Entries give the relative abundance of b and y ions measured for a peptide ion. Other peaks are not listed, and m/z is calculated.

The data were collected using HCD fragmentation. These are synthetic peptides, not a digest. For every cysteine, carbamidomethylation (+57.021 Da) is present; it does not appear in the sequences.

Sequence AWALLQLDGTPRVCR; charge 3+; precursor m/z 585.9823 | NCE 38
175.119 16 y1
258.124 67 b2
329.161 29 b3
335.150 4 y2
344.190 7 y5^2
394.713 1 y6^2
423.224 100 y7^2
434.218 5 y3
442.245 3 b4
480.738 7 y8^2
537.280 14 y9^2
601.309 28 y10^2
657.851 41 y11^2
687.372 3 y5
714.393 28 y12^2
749.912 56 y13^2
845.441 7 y7
960.468 3 y8
1073.552 2 y9

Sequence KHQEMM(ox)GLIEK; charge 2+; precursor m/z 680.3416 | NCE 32
147.113 36 y1
266.161 29 b2
276.155 40 y2
389.239 18 y3
394.220 8 b3
429.683 8 b7^2
486.225 22 b8^2
523.262 4 b4
542.768 6 b9^2
559.345 8 y5
607.289 8 b10^2
616.294 100 y10^2
654.303 7 b5
801.338 6 b6
837.421 12 y7
858.360 5 b7
966.463 17 y8
971.444 23 b8
1084.528 13 b9
1094.522 35 y9
1231.581 7 y10

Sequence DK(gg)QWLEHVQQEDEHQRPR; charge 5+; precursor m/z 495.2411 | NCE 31
175.119 7 y1
179.590 2 b2^2
243.619 3 b3^2
272.172 20 y2
274.816 2 y6^3
278.669 5 y4^2
313.158 2 y7^3
336.659 2 b4^2
347.199 25 y5^2
358.172 23 b2
411.720 58 y6^2
469.234 60 y7^2
474.568 2 y11^3
486.231 32 b3
520.254 87 y12^3
526.251 3 b7^2
533.755 40 y8^2
556.331 3 y4
563.268 45 y13^3
575.786 8 b8^2
597.784 39 y9^2
600.963 100 y14^3
639.815 5 b9^2
661.813 71 y10^2
662.989 52 y15^3
672.310 9 b4
693.390 5 y5
705.675 3 y16^3
711.348 73 y11^2
779.877 35 y12^2
822.433 4 y6
844.398 29 y13^2
900.940 11 y14^2

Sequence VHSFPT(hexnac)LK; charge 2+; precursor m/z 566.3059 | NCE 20
147.113 2 y1
237.135 100 b2
324.167 10 b3
471.235 6 b4
516.772 39 y7^2
661.377 14 y4
808.445 11 y5
895.477 89 y6